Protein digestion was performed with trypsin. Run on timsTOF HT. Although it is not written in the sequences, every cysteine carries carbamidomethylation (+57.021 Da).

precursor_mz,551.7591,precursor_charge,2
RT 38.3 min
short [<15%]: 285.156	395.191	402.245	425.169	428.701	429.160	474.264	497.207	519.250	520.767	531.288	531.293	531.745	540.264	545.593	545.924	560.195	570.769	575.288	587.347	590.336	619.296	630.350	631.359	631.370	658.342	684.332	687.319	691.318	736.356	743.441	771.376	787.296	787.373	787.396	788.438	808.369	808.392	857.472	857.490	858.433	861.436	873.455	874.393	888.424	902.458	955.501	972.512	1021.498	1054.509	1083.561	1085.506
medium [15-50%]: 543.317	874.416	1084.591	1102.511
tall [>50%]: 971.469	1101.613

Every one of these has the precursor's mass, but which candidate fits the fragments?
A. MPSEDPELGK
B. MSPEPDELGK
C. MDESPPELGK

MPSEDPELGK (A).

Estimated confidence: near certain, 98%
Ions assigned: 543.317 y5; 658.342 y6; 787.373 y7; 874.416 y8; 971.469 y9; 560.195 b5; 428.701 y8-H2O^2; 1102.511 parent; 429.160 int(PSED)